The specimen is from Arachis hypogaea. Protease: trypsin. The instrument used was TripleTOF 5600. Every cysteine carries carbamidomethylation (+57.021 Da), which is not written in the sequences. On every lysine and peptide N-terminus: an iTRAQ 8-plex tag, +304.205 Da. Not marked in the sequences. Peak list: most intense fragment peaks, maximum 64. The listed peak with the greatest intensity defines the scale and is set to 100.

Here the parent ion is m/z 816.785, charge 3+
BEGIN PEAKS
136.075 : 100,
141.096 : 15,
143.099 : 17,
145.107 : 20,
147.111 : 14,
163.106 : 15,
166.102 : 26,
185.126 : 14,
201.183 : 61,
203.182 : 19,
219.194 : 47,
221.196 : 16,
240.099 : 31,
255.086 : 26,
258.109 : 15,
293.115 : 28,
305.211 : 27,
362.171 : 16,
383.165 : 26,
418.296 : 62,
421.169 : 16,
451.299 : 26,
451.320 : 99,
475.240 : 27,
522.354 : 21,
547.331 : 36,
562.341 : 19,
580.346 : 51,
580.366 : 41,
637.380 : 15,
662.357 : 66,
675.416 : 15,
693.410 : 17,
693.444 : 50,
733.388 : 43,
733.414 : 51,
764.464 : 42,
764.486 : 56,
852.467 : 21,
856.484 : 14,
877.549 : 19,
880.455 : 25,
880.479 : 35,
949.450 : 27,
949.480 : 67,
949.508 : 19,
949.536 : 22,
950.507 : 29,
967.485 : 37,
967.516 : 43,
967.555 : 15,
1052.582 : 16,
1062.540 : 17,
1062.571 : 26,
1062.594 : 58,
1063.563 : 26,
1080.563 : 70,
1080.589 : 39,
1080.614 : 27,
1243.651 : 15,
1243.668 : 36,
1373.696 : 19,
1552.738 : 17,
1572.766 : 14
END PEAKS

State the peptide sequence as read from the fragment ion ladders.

Neutral mass 2447.333 Da (precursor m/z 816.785, 3+).

Stepping through the y ions from the C-terminus, beginning from water plus a proton (19.018):
y1 451.320: +432.302 = K(+304.21)
y2 580.366: +129.046 = E
y3 693.444: +113.078 = L/I
y4 764.486: +71.042 = A
Remainder from the last y ion to MH+: 1683.85 = an unread stretch

Starting from a proton (1.007), the b series reads from the N-terminus:
b1 418.296: +417.289 = L/I with the terminal +304.21
b2 547.331: +129.035 = E
b3 662.357: +115.026 = D
b4 733.414: +71.057 = A
b5 880.479: +147.065 = F
b6 967.516: +87.037 = S
b7 1080.589: +113.073 = L/I
b8 1243.651: +163.062 = Y

From b 1243.651, y 764.486 and the neutral mass: 441.21 = an unread stretch

Combined: LEDAFSLY[441.21]ALEK. These steps give only the mass of each gap. L is written for L/I.

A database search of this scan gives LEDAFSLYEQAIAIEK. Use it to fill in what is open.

441.21 Da is EQAI, whose residues add up to 441.222.
Total: 2447.341 Da calculated, 2447.333 Da from the precursor.

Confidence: very strong
Peak assignments:
- 451.32: y1
- 580.37: y2
- 693.44: y3
- 764.49: y4
- 877.55: y5
- 418.30: b1
- 547.33: b2
- 662.36: b3
- 733.41: b4
- 880.48: b5
- 967.52: b6
- 1080.59: b7
- 1243.65: b8
- 562.34: y2-18
- 949.48: b6-18
- 1062.57: b7-18
- 240.10: internal-EQ-18
- 258.11: internal-EQ
- 293.12: internal-YE
- 136.08: Y immonium
- 305.21: cleaved tag